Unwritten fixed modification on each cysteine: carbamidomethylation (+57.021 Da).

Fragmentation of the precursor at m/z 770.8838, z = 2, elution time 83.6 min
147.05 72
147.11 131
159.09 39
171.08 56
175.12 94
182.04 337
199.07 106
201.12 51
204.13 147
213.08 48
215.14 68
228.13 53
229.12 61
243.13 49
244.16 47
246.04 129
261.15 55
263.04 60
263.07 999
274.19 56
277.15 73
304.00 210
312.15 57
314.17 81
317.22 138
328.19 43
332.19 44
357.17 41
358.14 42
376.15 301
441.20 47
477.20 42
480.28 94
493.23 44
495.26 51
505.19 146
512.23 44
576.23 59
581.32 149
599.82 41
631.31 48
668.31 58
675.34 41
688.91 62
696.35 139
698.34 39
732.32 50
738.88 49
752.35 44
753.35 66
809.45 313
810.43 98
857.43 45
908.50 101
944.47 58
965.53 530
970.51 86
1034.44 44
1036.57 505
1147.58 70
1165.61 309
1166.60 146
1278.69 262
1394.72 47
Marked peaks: 147.11 is y1; 204.13 is y2; 317.22 is y3; 480.28 is y4; 581.32 is y5; 696.35 is y6; 809.45 is y7; 908.50 is y8; 965.53 is y9; 1036.57 is y10; 1165.61 is y11; 1278.69 is y12; 263.07 is b2; 376.15 is b3; 505.19 is b4; 576.23 is b5; 732.32 is b7; 1147.58 is y11-18; 199.07 is b2-64; 312.15 is b3-64; 358.14 is b3-18; 441.20 is b4-64; 512.23 is b5-64; 477.20 is a4; 738.88 is parent-64(2+); 201.12 is internal-LD-28; 215.14 is internal-LE-28; 228.13 is internal-AGV; 229.12 is internal-LD; 243.13 is internal-LE; 277.15 is internal-YL; 314.17 is internal-LEA; 328.19 is internal-VLD; 357.17 is internal-EAGV; 493.23 is internal-LDTY
Proposed sequence: DM(ox)LEAGVLDTYLGK 99%
Theoretical neutral mass: 1539.7491 Da; Precursor error: +2.6 ppm; Cleavages seen: 12 of 13; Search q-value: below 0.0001; Observed mass: 1539.753 Da

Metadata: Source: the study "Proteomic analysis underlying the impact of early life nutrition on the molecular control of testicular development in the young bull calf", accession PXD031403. The biological material was derived from Bos taurus. Recorded for this sample: material: testes parenchyma. Proteins were subjected to digestion with trypsin. The mass spectrometer used was Q Exactive, with HCD as the fragmentation method.